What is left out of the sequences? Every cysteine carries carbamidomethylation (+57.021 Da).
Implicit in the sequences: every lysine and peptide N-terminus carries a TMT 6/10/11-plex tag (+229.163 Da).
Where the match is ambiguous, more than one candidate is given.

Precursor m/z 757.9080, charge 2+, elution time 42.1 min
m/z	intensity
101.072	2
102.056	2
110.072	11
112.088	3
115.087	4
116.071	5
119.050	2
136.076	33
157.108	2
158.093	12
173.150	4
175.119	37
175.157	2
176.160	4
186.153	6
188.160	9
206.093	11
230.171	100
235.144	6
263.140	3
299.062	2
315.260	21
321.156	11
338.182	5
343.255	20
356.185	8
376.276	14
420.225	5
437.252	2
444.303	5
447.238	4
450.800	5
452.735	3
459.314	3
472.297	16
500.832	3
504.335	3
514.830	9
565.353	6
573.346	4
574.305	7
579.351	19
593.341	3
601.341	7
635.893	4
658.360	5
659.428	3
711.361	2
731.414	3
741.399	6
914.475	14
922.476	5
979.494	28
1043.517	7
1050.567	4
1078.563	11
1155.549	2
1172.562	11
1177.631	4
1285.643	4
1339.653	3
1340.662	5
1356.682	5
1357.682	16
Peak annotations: 175.119 [y1 +R], 338.182 [y2 +Y], 437.252 [y3 +V], 593.341 [y5 +GV], 914.475 [y8 +GTY], 1043.517 [y9 +E], 1172.562 [y10 +E], 343.255 [b1 +I], 472.297 [b2 +E], 601.341 [b3 +E], 658.360 [b4 +G], 922.476 [b6 +TY], 979.494 [b7 +G], 1078.563 [b8 +V], 1177.631 [b9 +V], 157.108 [y1-H2O], 158.093 [y1-NH3], 321.156 [y2-NH3], 420.225 [y3-NH3], 741.399 [b5-H2O], 315.260 [a1], 444.303 [a2], 573.346 [a3], 1050.567 [a8], 235.144 [internal-VY-CO], 263.140 [internal-VY], 102.056 [E immonium], 112.088 [R-NH3 immonium], 136.076 [Y immonium], 230.171 [whole tag]
Potential peptides: {"IEEGTYGVVYR": "confident, 99%"}
Modified residues: only the fixed ones; Calculated mass: 1513.7979 Da; Explained intensity: 67%; Backbone bonds with an ion: 9 of 10; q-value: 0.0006; Taxon: Mus musculus; Residues whose order the peaks leave open: T5-Y6

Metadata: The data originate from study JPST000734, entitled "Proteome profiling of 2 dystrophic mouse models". Derived from Mus musculus. The sample: strain: C57BL/6 background; material: tibialis anterior muscle; health: mixed: healthy and Duchenne muscular dystrophy models; time: 16 weeks of age; multiplexed genotypes: wild type, mdx, mdx52 (3 mice each); fraction: IEF fraction 46. Proteolysis: trypsin. Run on Q Exactive, fragmented with HCD.